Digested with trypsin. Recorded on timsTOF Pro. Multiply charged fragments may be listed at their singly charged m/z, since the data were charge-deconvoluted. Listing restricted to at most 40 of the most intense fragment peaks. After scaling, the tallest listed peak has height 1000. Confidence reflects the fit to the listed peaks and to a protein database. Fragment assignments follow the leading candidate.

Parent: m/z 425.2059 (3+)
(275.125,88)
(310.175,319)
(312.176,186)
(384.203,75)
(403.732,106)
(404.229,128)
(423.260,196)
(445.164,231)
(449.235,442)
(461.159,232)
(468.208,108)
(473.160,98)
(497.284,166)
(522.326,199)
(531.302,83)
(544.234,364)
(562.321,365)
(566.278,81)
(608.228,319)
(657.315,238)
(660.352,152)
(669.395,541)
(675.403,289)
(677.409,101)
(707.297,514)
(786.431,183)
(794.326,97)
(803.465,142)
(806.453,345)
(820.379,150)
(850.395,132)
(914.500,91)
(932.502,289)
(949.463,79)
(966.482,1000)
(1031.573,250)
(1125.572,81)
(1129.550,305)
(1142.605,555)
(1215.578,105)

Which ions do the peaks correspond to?
310.175 (y_2) | 423.260 (y_3) | 522.326 (y_4) | 669.395 (y_5) | 806.453 (y_6) | 403.732 (y_6++) | 966.482 (y_7) | 1129.550 (y_8) | 949.463 (y_7-NH3) | 384.203 (int(HFV)) | 445.164 (int(C[Carbamidomethyl]HF)) | 461.159 (int(YC[Carbamidomethyl]H)) | 497.284 (int(HFVL)) | 544.234 (int(C[Carbamidomethyl]HFV)) | 608.228 (int(YC[Carbamidomethyl]HF))

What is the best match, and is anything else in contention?
1) GSYC[Carbamidomethyl]HFVLYK | 99%

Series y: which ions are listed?
y2, y3, y4, y5, y6, y7 and y8.